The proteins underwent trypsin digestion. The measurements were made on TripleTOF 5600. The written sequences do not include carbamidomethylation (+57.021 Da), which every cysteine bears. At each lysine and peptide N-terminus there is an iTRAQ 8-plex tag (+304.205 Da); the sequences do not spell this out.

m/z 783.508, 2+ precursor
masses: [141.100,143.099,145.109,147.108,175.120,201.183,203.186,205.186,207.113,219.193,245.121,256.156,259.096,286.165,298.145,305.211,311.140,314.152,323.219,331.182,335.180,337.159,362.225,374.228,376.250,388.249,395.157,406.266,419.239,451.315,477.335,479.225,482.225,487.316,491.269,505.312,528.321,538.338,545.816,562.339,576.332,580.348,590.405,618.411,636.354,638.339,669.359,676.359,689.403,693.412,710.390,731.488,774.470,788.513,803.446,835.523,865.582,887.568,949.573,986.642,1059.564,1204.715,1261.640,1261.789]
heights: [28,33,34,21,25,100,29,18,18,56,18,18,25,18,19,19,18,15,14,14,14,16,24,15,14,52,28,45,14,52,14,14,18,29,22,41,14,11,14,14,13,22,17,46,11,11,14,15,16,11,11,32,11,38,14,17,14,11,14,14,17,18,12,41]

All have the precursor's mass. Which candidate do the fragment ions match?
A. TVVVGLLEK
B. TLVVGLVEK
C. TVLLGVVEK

TVLLGVVEK, candidate C. Matches (b and y ions) = 3 for A, 4 for B and 7 for C.

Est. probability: 99%
Labelled peaks: 305.21 [whole tag] | 406.27 [b1] | 451.32 [y1] | 477.34 [a2] | 487.32 [b2-H2O] | 562.34 [y2-H2O] | 580.35 [y2] | 590.41 [a3] | 618.41 [b3] | 731.49 [b4] | 788.51 [b5] | 835.52 [y5] | 887.57 [b6] | 986.64 [b7]